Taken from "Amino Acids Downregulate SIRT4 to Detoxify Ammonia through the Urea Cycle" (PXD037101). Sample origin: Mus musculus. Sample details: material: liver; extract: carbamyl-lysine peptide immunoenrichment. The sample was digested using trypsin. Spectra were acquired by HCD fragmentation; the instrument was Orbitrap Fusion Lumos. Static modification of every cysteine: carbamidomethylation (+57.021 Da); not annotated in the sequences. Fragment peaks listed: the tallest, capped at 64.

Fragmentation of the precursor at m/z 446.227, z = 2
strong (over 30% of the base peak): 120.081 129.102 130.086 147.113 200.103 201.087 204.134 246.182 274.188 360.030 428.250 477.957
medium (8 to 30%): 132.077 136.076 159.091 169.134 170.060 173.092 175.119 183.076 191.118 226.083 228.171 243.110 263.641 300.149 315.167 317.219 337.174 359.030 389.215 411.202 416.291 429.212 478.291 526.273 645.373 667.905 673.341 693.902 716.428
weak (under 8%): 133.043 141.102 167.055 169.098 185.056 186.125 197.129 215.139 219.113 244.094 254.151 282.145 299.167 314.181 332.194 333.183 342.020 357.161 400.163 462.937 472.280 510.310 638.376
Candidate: AFFHDVR
Estimated probability: 0.95
Modifications: none
Molecular formula: C42H58N12O10
Calculated monoisotopic mass: 890.4399 Da
Cleavages seen: 5 of 6
Precursor neutral mass: 890.439 Da
Annotated peaks: [(120.081, "imm. F"), (274.188, "y2"), (673.341, "y5"), (263.641, "y4++"), (191.118, "a2"), (526.273, "y4"), (175.119, "y1"), (337.174, "y5++"), (389.215, "y3"), (219.113, "b2")]